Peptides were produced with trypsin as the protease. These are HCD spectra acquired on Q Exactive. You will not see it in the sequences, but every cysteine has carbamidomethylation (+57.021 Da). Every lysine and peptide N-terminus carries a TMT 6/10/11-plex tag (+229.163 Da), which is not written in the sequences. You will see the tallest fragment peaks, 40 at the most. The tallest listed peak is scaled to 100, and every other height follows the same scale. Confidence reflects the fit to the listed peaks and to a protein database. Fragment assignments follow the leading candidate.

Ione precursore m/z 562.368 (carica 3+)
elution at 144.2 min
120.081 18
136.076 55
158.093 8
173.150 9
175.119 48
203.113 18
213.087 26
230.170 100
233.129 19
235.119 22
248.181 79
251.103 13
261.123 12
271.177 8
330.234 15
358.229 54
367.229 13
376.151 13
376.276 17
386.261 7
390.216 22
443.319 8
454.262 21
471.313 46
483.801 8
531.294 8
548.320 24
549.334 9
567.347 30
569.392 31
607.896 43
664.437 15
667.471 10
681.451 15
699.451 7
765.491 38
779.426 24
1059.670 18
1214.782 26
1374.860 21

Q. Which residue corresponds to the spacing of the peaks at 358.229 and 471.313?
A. Gap 113.084: leucine or isoleucine (L/I), residue mass 113.084.

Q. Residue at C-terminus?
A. R, that is, arginine.

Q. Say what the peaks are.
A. 175.119 -> y1 +R; 548.320 -> y4 +PYL; 1214.782 -> y8; 607.896 -> y8(2+); 664.437 -> y9(2+) +L; 358.229 -> b1 +Q; 471.313 -> b2 +L; 681.451 -> b4 +PL; 569.392 -> b6(2+) +VK; 699.451 -> b8(2+) +PY; 158.093 -> y1-NH3; 271.177 -> y2-NH3; 531.294 -> y4-NH3; 330.234 -> a1; 443.319 -> a2; 233.129 -> internal-PY-CO; 261.123 -> internal-PY; 667.471 -> internal-PLVK; 136.076 -> Imm-Y; 230.170 -> intact tag

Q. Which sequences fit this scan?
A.
#1 QLPLVKPYLR (0.99)

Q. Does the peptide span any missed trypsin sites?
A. Count: 0.

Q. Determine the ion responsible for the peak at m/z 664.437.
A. The signal at m/z 664.437 is annotated y9(2+): the last 9 residues (LPLVKPYLR), charge 2+.

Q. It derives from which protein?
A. Clathrin heavy chain 2 (CLTCL1, P53675), residues 1444 to 1453 (shared; other genes: 1).

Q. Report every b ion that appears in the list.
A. b1, b2, b4, b6 and b8.